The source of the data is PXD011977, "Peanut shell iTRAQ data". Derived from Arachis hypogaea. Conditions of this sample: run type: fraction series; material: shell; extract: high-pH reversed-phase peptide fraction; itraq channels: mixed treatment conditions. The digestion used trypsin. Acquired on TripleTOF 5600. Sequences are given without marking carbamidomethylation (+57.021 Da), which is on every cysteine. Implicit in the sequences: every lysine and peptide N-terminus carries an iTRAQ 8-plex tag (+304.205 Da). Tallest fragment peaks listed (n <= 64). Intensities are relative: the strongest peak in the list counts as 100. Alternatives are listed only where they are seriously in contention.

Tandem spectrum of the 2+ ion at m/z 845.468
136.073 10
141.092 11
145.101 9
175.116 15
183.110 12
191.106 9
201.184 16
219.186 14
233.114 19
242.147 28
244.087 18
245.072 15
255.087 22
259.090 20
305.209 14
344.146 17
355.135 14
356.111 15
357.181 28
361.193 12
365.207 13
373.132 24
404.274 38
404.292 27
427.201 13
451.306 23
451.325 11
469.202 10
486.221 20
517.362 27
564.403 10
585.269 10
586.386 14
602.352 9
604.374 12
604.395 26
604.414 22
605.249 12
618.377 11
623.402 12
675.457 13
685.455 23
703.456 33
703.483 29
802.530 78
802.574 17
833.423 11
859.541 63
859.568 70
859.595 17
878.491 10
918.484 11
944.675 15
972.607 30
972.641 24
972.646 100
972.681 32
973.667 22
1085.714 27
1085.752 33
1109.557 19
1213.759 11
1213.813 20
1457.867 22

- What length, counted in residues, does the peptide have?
  A total of 13 residues.

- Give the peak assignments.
  233.114 → y2
305.209 → whole tag
344.146 → y3-H2O
373.132 → internal QDE
404.274 → b1
486.221 → internal LQDE
517.362 → b2
586.386 → b3-H2O
604.395 → b3
605.249 → y5
685.455 → b4-H2O
703.456 → b4
802.530 → b5
859.568 → b6
972.641 → b7
1085.714 → b8
1213.759 → b9
1457.867 → b11

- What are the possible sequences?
  VLSVVGLLQDEVD (prob. 0.99)

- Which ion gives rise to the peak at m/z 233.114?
  m/z 233.114 = y2; the last 2 residues (VD), charge 1+.

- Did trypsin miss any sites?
  It has none.

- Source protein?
  AAA+ ATPase domain-containing protein (Ahy_A06g027839, A0A445CPZ1), residues 162 to 174 (shared; other genes: 1).